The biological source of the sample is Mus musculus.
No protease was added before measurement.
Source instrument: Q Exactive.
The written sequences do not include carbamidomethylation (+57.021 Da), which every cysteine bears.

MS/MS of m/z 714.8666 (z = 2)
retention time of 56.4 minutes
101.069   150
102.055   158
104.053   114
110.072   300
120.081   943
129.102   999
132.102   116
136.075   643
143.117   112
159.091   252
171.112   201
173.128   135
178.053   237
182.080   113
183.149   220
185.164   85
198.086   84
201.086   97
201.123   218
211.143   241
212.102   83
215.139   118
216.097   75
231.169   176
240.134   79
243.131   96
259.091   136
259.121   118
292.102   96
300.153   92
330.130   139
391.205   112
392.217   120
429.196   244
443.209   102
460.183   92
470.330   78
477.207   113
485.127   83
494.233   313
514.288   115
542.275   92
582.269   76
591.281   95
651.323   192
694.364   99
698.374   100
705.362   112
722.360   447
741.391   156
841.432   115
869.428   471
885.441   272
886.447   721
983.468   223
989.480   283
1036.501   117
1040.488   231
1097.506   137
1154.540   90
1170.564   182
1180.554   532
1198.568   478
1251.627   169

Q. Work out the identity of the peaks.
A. 132.102 y(1) +L | 231.169 y(2) +V | 391.205 b(3) +RFS | 651.323 b(5) +PY | 722.360 b(6) +A | 869.428 b(7) +F | 983.468 b(8) +N | 1040.488 b(9) +G | 1097.506 b(10) +G | 1198.568 b(11) +T | 1180.554 b(11)-H2O | 694.364 a(6) | 841.432 a(7) | 1170.564 a(11) | 198.086 internal GGT-H2O | 216.097 internal GGT | 120.081 imm(F) | 136.075 imm(Y)

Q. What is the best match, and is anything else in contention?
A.
* RFSPYAFNGGTVL (prob. 0.99)

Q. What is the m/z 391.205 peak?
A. Ion: b(3). m/z: 391.205. Corresponds to the first 3 residues (RFS), charge 1+.

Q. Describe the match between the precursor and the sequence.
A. The theoretical value, m/z 714.8672, yields a relative error of -0.8 ppm.

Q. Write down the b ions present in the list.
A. b3, b5, b6, b7, b8, b9, b10 and b11.

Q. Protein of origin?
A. Proteasome subunit beta type-1 (Psmb1, O09061), residues 28 to 40.